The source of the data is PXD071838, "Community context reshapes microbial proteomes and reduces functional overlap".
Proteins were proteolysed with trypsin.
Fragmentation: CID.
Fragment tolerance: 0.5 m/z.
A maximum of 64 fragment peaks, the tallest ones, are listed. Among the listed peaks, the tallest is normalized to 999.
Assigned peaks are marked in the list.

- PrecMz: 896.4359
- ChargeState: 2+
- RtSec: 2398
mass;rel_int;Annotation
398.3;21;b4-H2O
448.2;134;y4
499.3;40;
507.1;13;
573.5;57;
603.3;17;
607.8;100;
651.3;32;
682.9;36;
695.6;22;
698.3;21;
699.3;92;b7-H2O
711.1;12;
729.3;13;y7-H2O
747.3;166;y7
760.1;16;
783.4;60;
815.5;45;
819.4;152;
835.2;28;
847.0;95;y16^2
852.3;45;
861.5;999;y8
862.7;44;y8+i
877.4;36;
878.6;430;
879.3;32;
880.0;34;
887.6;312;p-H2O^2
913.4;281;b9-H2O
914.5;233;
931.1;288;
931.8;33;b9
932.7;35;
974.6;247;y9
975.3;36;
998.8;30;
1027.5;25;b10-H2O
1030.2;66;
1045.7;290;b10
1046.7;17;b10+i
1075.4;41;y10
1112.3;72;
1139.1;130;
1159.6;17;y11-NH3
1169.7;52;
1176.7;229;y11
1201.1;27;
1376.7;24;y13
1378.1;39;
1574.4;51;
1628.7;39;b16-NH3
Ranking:
* VTNTSLTTINPSDDDAK 99%
PTMs: none; Molecular formula: C73H122N20O32; Theoretical neutral mass: 1790.8534 Da; Matched intensity: 58%; Backbone bonds with an ion: 8 of 16; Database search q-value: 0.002; Measured neutral mass: 1790.857 Da; Stretches of unproven order: T2-T4, S5-L6, P11-D13, D14-K17